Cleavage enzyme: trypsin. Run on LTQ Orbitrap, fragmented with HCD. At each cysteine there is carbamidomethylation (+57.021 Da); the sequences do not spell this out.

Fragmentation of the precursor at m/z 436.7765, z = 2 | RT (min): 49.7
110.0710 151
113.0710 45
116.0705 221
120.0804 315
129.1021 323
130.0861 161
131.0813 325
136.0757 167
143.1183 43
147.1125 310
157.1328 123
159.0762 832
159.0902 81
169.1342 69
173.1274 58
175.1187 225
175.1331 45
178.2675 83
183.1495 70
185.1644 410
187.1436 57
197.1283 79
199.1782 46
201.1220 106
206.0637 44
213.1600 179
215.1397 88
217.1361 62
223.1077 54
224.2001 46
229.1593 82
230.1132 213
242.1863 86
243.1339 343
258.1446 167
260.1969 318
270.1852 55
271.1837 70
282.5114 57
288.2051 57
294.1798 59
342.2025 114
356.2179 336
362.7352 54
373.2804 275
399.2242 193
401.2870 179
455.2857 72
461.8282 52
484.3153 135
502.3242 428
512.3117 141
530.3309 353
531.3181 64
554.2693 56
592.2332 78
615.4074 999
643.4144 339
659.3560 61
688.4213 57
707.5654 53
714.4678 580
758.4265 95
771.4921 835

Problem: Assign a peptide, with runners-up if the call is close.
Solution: TGVIEILK [99%]

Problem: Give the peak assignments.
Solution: y1-H2O at 129.1021, y1-NH3 at 130.0861, a2 at 131.0813, y1 at 147.1125, b2 at 159.0762, internal VI-CO at 185.1644, internal VI at 213.1600, internal IE-CO at 215.1397, y2-H2O at 242.1863, internal IE at 243.1339, b3 at 258.1446, y2 at 260.1969, internal VIE at 342.2025, internal IEI at 356.2179, y3 at 373.2804, internal GVIE at 399.2242, internal VIEI at 455.2857, y4-H2O at 484.3153, y4 at 502.3242, y5 at 615.4074, y6 at 714.4678, y7 at 771.4921

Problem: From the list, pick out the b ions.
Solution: b2 and b3.